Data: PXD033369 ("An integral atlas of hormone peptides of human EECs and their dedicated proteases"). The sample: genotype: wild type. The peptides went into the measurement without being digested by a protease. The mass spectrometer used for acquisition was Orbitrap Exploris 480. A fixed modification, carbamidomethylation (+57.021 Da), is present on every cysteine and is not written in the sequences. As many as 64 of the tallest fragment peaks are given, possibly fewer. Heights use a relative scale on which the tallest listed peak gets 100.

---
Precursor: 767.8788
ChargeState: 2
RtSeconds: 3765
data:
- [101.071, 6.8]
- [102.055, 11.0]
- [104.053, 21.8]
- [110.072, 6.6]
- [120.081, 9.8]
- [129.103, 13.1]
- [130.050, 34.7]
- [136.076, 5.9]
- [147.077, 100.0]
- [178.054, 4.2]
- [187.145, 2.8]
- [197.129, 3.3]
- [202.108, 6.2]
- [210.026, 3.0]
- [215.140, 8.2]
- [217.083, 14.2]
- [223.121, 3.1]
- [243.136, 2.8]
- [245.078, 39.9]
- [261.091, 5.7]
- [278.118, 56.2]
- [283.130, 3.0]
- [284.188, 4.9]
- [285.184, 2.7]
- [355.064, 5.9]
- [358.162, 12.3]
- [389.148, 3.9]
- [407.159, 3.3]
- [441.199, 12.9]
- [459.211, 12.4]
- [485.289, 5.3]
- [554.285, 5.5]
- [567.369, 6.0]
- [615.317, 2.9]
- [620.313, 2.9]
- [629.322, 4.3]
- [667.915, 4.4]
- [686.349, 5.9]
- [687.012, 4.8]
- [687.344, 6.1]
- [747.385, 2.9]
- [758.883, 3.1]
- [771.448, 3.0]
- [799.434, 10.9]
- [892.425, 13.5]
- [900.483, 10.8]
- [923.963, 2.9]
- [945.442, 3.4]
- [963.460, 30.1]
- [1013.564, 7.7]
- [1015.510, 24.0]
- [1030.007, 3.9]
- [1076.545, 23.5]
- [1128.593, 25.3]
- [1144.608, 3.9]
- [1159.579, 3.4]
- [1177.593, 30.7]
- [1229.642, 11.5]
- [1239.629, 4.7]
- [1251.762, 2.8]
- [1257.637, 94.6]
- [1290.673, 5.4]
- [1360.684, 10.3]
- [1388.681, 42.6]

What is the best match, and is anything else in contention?
DELTLARTDLEMQ 99%

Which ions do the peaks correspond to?
immonium Q at 101.071, immonium E at 102.055, immonium M at 104.053, y1-17 at 130.050, y1 at 147.077, int. LT-28 at 187.145, int. LT-18 at 197.129, int. LT at 215.140, a2 at 217.083, int. EL at 243.136, b2 at 245.078, y2-17 at 261.091, y2 at 278.118, b3 at 358.162, y3-18 at 389.148, y3 at 407.159, b4-18 at 441.199, b4 at 459.211, b5-18 at 554.285, b11-18^2 at 620.313, b11^2 at 629.322, b7 at 799.434, y7 at 892.425, b8 at 900.483, y8-18 at 945.442, y8 at 963.460, b9 at 1015.510, y9 at 1076.545, b10 at 1128.593, y10-18 at 1159.579, y10 at 1177.593, a11 at 1229.642, b11-18 at 1239.629, b11 at 1257.637, y11 at 1290.673, a12 at 1360.684, b12 at 1388.681

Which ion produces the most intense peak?
The m/z 147.077 peak is y1, meaning the last residue (Q), charge 1+.

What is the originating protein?
Keratin, type I cytoskeletal 15 (KRT15, P19012), residues 217 to 229; the same sequence is also encoded elsewhere (other genes: 2).

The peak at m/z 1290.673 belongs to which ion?
The ion y11 gives the peak at m/z 1290.673; it corresponds to the last 11 residues (LTLARTDLEMQ), charge 1+.